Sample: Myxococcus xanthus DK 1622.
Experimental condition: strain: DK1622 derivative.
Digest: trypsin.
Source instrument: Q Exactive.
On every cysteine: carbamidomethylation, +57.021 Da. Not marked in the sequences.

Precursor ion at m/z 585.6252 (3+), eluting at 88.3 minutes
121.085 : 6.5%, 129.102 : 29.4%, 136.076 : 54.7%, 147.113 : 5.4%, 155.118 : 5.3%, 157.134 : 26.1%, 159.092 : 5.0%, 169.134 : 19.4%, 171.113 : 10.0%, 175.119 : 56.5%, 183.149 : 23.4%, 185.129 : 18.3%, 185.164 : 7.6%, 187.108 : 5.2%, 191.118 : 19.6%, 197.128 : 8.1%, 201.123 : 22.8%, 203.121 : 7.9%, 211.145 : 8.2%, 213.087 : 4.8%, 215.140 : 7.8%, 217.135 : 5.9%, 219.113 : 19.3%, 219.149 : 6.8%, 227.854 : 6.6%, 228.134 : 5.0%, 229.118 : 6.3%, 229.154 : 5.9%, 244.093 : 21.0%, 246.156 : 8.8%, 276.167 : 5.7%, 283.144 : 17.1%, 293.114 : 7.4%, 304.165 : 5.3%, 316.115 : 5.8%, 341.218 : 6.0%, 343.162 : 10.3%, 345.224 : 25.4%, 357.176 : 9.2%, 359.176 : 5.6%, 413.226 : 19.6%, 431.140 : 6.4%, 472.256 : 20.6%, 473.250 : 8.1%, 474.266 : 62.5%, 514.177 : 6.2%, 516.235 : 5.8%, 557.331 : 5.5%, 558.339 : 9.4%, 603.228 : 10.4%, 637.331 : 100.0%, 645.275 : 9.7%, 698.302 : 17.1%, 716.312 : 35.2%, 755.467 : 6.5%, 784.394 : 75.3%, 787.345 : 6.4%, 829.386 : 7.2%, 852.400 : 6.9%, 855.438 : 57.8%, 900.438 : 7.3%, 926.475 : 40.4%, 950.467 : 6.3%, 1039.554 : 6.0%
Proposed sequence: IATDDEALAAFYEVAR
Certainty: confident
Alternative assignments: none in contention
Modified residues: none
Chemical formula: C78H119N19O27
Theoretical neutral mass: 1753.8523 Da
Precursor mass error: +0.8 ppm
Bond coverage: 12 of 15
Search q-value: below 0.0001
Order taken from the database: I1-A2, T3-D5
Marked peaks:
mz,ion
136.08,immonium Y
157.13,a2
171.11,VA internal
175.12,y1
185.13,b2
191.12,AF-CO internal
201.12,EV-CO internal
219.11,AF internal
229.12,EV internal
246.16,y2
293.11,YE internal
316.12,DEA internal
345.22,y3
431.14,DDEA internal
474.27,y4
516.24,b5
637.33,y5
645.28,b6
698.30,b7-H2O
716.31,b7
784.39,y6
829.39,b8
855.44,y7
900.44,b9
926.48,y8
1039.55,y9